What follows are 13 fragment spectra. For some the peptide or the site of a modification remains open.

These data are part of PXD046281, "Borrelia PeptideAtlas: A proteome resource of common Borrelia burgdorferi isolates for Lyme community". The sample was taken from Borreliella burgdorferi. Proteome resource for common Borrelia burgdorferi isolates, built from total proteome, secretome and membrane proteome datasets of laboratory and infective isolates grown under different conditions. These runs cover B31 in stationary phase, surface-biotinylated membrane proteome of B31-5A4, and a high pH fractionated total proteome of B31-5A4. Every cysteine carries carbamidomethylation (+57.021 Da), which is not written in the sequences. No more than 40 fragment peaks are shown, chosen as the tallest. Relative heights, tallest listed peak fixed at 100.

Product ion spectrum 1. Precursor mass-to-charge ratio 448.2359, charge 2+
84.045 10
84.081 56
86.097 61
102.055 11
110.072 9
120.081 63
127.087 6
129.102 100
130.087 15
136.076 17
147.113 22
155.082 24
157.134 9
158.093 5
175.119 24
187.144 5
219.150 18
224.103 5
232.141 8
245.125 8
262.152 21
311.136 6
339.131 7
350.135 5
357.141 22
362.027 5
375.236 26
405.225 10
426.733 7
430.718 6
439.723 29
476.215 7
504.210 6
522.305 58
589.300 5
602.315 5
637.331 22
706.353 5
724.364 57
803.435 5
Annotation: nothing assigned
Ranked matches: not identified

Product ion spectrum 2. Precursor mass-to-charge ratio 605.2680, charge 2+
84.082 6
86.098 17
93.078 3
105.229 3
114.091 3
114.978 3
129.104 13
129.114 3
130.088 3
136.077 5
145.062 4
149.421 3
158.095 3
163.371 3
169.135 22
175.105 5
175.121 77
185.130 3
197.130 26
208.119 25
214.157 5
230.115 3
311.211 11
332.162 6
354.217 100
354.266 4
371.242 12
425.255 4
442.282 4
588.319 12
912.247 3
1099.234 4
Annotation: nothing assigned
Ranked matches: no reliable match

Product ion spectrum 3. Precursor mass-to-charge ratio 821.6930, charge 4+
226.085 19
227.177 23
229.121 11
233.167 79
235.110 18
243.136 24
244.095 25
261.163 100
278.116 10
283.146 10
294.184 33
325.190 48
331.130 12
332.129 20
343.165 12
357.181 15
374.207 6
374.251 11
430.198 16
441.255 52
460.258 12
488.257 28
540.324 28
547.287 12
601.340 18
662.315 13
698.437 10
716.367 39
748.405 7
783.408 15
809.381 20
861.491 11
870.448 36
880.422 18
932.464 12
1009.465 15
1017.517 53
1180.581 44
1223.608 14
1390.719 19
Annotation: nothing assigned
Ranked matches: unassigned

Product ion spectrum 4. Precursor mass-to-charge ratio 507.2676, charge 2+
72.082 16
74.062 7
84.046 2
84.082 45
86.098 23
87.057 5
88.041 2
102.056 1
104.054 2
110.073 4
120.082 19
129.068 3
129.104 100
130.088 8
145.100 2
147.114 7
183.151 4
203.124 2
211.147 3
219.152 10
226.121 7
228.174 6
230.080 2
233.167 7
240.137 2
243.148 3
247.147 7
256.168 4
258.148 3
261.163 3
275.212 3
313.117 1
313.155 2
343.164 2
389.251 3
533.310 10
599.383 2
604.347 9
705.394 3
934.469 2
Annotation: nothing assigned
Ranked matches: no confident match

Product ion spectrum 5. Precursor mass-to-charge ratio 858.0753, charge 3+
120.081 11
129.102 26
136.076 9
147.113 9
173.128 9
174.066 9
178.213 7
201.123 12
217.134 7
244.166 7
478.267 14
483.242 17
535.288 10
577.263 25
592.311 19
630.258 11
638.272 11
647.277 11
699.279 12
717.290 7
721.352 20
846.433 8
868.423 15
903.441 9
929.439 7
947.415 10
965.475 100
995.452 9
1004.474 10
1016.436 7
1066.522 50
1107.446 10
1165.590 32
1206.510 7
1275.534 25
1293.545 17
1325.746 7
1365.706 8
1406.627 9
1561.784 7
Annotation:
mz,ion
147.113,y1 +K
478.267,y4 +PAY
535.288,y5 +G
592.311,y6 +G
721.352,y7 +E
868.423,y8 +F
965.475,y9 +P
483.242,y9^2
1066.522,y10 +T
1165.590,y11 +V
1365.706,y13 +SI
577.263,b5
947.415,b9
1107.446,b10 +C
1206.510,b11 +V
1293.545,b12 +S
647.277,b12^2
1406.627,b13 +I
129.102,y1-H2O
1275.534,b12-H2O
638.272,b12-H2O^2
173.128,internal SI-CO
201.123,internal SI
630.258,internal PN[Deamidated]SACV
120.081,immonium F
136.076,immonium Y
Ranked matches:
1. AKDFDPN[Deamidated]SACVSIVTPFEGGPAYK at M+1 (prob. 99%)
Molecular formula: C115H171N27O38S

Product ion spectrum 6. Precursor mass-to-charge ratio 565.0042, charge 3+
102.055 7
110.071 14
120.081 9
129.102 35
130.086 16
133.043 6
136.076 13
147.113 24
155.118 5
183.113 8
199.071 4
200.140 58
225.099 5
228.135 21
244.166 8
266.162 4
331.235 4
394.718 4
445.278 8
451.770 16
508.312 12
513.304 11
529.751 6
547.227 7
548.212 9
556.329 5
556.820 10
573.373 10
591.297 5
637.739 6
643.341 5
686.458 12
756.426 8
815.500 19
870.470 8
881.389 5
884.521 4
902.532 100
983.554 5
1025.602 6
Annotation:
mz,ion
147.113,y1 +K
331.235,y3 +IA
445.278,y4 +N
573.373,y5 +K
686.458,y6 +L
902.532,y8 +TD
451.770,y8^2
508.312,y9^2 +I
129.102,y1-H2O
130.086,y1-NH3
200.140,y2-H2O
884.521,y8-H2O
228.135,internal NI
136.076,immonium Y
Ranked matches:
1. [Acetyl]-IMKYVITDLKNIAK at M+1 (prob. 90%)
Molecular formula: C78H134N18O21S

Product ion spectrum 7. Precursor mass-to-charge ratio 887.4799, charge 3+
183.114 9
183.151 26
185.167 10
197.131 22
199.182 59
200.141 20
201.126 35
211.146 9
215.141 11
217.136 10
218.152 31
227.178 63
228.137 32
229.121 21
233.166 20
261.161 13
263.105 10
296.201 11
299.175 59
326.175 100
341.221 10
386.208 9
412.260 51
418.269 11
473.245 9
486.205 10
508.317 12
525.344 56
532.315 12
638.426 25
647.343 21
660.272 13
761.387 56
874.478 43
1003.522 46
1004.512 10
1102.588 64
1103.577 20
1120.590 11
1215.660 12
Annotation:
mz,ion
218.152,y2 +AK
418.269,y4 +SI
532.315,y5 +N
647.343,y6 +D
761.387,y7 +N
874.478,y8 +L
1003.522,y9 +E
1102.588,y10 +V
1215.660,y11 +I
1103.577,y20^2
227.178,b2 +LI
525.344,b5 +INA
638.426,b6 +I
200.141,y2-H2O
201.126,y2-NH3
508.317,b5-NH3
199.182,a2
183.151,internal PL-CO
211.146,internal PL
228.137,internal IN
229.121,internal LD
233.166,internal FI-CO
261.161,internal FI
263.105,internal DF
299.175,internal INA
326.175,internal PLD
341.221,internal IIN
386.208,internal NAIS
412.260,internal IINA
473.245,internal PLDF
486.205,internal CPLD
1004.512,y9 isotope
Ranked matches:
1. LIINAISSCPLDFIVELNDNSIAK at M+1 (prob. 99%)
Molecular formula: C118H195N29O38S

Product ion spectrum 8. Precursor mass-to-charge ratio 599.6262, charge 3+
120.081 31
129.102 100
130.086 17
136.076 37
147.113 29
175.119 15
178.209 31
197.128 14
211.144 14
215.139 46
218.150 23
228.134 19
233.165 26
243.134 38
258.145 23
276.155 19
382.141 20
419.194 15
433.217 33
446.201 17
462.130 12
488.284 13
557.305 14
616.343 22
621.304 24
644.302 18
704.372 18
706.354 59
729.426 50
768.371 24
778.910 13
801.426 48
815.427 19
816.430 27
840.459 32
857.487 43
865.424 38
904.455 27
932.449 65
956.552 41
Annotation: nothing assigned
Ranked matches: unassigned

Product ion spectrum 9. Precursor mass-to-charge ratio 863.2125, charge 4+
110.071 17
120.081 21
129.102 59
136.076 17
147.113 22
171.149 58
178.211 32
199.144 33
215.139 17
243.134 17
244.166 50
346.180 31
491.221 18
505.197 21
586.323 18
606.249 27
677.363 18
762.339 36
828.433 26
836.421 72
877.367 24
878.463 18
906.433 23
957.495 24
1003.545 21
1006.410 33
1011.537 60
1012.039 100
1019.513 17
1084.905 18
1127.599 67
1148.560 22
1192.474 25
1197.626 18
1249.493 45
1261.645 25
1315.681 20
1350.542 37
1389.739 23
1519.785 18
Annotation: nothing assigned
Ranked matches: none found

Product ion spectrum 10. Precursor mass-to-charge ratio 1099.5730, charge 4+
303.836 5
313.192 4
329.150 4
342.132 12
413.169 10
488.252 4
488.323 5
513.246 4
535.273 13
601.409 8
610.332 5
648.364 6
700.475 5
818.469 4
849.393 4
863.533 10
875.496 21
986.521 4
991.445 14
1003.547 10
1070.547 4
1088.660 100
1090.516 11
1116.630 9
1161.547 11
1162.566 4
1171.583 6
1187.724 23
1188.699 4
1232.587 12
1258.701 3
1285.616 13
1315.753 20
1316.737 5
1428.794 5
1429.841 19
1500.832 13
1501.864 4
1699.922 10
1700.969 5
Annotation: nothing assigned
Ranked matches: not identified

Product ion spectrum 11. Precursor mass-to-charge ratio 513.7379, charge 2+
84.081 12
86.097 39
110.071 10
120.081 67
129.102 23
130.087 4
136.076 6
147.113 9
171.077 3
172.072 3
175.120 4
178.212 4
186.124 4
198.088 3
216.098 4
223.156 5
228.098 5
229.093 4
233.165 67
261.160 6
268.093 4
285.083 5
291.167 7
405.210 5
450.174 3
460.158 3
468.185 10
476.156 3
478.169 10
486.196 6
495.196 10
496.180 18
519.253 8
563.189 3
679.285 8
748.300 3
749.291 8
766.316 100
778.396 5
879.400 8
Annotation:
mz,ion
147.113,y1 +K
291.167,y3 +SG
405.210,y4 +N
519.253,y5 +N
679.285,y6 +C
766.316,y7 +S
879.400,y8 +I
261.160,b2 +FI
129.102,y1-H2O
130.087,y1-NH3
186.124,y2-H2O
748.300,y7-H2O
749.291,y7-NH3
233.165,a2
229.093,internal NN
476.156,internal SCNN
84.081,immonium K-NH3
86.097,immonium L/I
120.081,immonium F
Ranked matches:
1. FISCNNSGK (prob. 99%)
Molecular formula: C42H67N13O15S; Protein match: Outer surface protein C (ospC, P0DW54); Location: 16-24; Species: Borreliella burgdorferi

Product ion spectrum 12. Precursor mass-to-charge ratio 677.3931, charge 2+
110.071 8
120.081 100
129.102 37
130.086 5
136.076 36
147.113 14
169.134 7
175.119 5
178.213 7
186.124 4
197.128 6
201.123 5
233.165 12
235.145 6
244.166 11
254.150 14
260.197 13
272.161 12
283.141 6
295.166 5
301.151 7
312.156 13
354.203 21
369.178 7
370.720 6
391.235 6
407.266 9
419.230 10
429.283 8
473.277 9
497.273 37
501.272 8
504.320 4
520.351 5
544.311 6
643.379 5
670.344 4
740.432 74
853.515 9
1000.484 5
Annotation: nothing assigned
Ranked matches: no peptide assigned

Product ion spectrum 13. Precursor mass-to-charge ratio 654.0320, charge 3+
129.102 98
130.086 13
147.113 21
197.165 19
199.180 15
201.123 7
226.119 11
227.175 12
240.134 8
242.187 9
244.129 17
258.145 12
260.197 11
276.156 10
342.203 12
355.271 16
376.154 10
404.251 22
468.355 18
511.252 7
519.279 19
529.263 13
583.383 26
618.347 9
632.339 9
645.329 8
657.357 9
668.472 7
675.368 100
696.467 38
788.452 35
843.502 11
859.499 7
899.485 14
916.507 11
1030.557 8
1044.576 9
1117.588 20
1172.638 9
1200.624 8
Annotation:
mz,ion
147.113,y1 +K
276.156,y2 +E
404.251,y3 +K
519.279,y4 +D
618.347,y5 +V
675.368,y6 +G
788.452,y7 +I
916.507,y8 +Q
1030.557,y9 +N
1117.588,y10 +S
242.187,b2 +KL
355.271,b3 +I
468.355,b4 +I
583.383,b5 +D
696.467,b6 +I
843.502,b7 +M[Oxidation]
1044.576,b9 +SN
1172.638,b10 +Q
129.102,y1-H2O
130.086,y1-NH3
258.145,y2-H2O
657.357,y6-H2O
899.485,y8-NH3
1200.624,y11-CH4SO
668.472,a6
199.180,internal LI-CO
227.175,internal LI
244.129,internal DK
342.203,internal IID
376.154,internal DIM[Oxidation]
Ranked matches:
1. KLIIDIM[Oxidation]SNQIGVDKEK (prob. 99%)
Molecular formula: C85H150N22O28S